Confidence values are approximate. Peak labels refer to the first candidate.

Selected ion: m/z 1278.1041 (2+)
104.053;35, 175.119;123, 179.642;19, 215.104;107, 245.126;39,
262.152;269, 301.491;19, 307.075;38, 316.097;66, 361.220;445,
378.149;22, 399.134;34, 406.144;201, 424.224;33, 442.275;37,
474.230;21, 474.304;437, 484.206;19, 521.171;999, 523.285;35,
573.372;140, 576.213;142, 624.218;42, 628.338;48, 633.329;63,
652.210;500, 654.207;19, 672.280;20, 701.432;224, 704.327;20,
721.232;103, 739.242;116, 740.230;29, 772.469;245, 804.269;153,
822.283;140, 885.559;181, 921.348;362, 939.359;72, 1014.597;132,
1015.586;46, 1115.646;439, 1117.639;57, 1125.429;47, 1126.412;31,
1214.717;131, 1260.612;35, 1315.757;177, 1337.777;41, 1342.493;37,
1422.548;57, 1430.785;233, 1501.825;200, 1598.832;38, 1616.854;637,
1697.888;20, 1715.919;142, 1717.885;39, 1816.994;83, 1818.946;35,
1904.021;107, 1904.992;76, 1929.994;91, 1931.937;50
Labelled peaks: 104.053 = immonium M; 175.119 = y1; 215.104 = internal VD; 245.126 = y2-NH3; 262.152 = y2; 307.075 = b2; 361.220 = y3; 378.149 = a3; 406.144 = b3; 474.304 = y4; 521.171 = b4; 573.372 = y5; 624.218 = a5; 652.210 = b5; 701.432 = y6; 721.232 = b6-H2O; 739.242 = b6; 772.469 = y7; 822.283 = b7-H2O; 885.559 = y8; 921.348 = b8-H2O; 939.359 = b8; 1014.597 = y9; 1115.646 = y10; 1125.429 = b10; 1214.717 = y11; 1315.757 = y12; 1422.548 = b13-H2O; 1430.785 = y13; 1501.825 = y14; 1598.832 = y15-H2O; 1616.854 = y15; 1715.919 = y16
Leading candidate: C(+39.99)YVDMSTVDADTVTELAQVIVSR [0.75]
Neutral mass: 2554.194 Da

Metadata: Conditions of this sample: organism: Gallus gallus; fraction: high-pH fraction 7. Protease used: trypsin. MS/MS on Q Exactive, fragmentation by HCD.